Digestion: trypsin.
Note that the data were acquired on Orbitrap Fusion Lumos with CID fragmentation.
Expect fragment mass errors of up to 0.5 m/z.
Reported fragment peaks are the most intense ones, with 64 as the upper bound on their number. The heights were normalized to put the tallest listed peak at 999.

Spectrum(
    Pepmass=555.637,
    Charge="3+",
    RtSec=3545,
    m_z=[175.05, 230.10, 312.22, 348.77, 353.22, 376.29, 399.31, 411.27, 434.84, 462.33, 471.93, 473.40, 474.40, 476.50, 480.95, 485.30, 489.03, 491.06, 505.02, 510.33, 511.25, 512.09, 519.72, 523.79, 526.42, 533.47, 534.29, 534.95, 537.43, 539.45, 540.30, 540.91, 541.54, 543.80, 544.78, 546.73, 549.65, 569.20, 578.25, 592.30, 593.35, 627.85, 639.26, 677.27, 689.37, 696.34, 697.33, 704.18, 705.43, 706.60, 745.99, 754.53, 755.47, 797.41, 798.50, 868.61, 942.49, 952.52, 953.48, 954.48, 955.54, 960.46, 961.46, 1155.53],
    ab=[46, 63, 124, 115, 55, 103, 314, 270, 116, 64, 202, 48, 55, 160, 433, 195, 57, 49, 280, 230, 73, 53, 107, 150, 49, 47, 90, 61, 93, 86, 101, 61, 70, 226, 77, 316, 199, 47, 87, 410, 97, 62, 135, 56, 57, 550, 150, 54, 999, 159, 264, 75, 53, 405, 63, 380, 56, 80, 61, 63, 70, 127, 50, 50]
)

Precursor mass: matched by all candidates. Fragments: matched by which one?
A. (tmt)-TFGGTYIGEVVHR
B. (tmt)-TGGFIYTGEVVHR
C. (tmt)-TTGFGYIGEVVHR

B - (tmt)-TGGFIYTGEVVHR. The b and y ions that match come to 12 for A, 17 for B and 10 for C.

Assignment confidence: high
Labelled peaks: 175.05 y1 | 312.22 y2 | 348.77 y6++ | 399.31 y7++ | 411.27 y3 | 434.84 b6++ | 471.93 y8-H2O++ | 476.50 b7-H2O++ | 480.95 y8++ | 485.30 b7++ | 505.02 b8-H2O++ | 510.33 y4 | 511.25 y4 iso1 | 537.43 y9++ | 549.65 p-H2O+++ | 578.25 b9++ | 592.30 b4 | 593.35 b4 iso1 | 627.85 b10++ | 639.26 y5 or y11++ | 696.34 y6 | 697.33 y6 iso1 | 705.43 b5 | 706.60 b5 iso1 | 745.99 b12++ | 797.41 y7 | 798.50 y7 iso1 | 868.61 b6 | 942.49 y8-H2O | 960.46 y8 | 961.46 y8 iso1 | 1155.53 b9